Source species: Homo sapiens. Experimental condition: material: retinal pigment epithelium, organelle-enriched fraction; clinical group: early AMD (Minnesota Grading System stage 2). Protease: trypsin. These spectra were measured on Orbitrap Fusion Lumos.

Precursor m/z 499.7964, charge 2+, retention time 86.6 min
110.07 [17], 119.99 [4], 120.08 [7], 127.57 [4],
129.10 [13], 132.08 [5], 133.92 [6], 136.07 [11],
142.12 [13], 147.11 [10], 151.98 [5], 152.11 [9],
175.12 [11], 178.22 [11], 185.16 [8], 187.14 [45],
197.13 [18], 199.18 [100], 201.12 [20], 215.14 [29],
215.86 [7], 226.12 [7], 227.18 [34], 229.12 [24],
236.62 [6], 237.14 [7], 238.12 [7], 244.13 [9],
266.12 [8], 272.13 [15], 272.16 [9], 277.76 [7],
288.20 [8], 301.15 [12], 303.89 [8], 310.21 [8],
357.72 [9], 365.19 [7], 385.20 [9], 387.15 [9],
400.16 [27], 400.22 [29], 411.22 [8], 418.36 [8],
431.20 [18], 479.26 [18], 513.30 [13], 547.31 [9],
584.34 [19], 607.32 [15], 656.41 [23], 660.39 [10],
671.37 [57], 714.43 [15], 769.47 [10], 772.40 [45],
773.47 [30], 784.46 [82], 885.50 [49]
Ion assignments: {"147.11": "y1 +K", "301.15": "y3 +D[Dehydrated]G", "400.22": "y4 +V", "513.30": "y5 +L", "584.34": "y6 +A", "671.37": "y7 +S", "784.46": "y8 +L", "885.50": "y9 +T", "215.14": "b2 +LT", "129.10": "y1-18", "197.13": "b2-18", "310.21": "b3-18", "187.14": "a2", "272.16": "internal LSA"}
Peptide call: LTLSALVD[Dehydrated]GK [85%]
Modified residues: dehydration on D8
Formula: C45H79N11O14
Precursor error: -2.5 ppm
Explained intensity: 38%
Cleavages seen: 8 of 9
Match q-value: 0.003
From protein: Non-selective voltage-gated ion channel VDAC2 (VDAC2, P45880)
Protein positions: 268-277
Taxon: Homo sapiens
Measured neutral mass: 997.578 Da